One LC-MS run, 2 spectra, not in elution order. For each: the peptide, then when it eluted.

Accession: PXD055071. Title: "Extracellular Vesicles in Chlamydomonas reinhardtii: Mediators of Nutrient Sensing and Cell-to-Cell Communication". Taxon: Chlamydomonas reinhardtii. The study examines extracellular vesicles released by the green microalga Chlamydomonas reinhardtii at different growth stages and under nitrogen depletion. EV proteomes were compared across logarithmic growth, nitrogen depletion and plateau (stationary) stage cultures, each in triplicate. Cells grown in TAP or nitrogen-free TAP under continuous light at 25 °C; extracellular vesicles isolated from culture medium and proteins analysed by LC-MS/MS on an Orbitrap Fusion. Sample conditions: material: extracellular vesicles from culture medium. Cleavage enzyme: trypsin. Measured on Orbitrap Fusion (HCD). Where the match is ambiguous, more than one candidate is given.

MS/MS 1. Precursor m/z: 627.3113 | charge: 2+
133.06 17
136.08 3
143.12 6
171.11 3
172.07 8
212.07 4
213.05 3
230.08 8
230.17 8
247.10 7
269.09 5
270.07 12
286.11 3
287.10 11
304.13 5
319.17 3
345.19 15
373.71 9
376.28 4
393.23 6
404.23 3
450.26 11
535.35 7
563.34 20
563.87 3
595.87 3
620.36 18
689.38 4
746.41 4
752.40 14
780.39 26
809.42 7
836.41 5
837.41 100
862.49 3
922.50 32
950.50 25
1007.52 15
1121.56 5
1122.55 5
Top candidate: (+229.16)-YGLGC(+57.02)GIGNN - 99%
Annotation:
ion	m/z
b6	837.41
a7	922.50
b5	780.39
b7	950.50
b3	563.34
b4	620.36
y1	133.06
b8	1007.52
a5	752.40
b2	450.26
y3-NH3	287.10
y2-NH3	230.08
cleaved tag	230.17
GN internal	172.07
a6	809.42
a3	535.35
y2	247.10
GL-CO internal	143.12
b1	393.23
b9	1121.56
y3	304.13
immonium Y	136.08
y3-H2O	286.11
GL internal	171.11
RT (min): 18.0

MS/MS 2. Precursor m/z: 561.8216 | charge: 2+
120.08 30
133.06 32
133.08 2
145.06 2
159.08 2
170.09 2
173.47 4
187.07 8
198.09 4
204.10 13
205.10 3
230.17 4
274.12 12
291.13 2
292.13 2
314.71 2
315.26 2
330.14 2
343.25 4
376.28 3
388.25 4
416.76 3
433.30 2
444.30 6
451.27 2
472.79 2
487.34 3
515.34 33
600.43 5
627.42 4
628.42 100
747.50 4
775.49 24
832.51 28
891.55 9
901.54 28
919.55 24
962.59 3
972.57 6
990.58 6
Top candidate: (+229.16)-LTALFGSAN - 99%
Annotation:
ion	m/z
b4	628.42
b3	515.34
y1	133.06
immonium F	120.08
b7-H2O	901.54
b6	832.51
b7	919.55
b5	775.49
y2	204.10
FGS-H2O internal	274.12
a7	891.55
y2-NH3	187.07
b8	990.58
b2	444.30
b8-H2O	972.57
a4	600.43
a5	747.50
b1	343.25
cleaved tag	230.17
FG internal	205.10
a3	487.34
a8	962.59
y4-H2O	330.14
SA internal	159.08
FGS internal	292.13
y3	291.13
a1	315.26
GS internal	145.06
RT (min): 31.7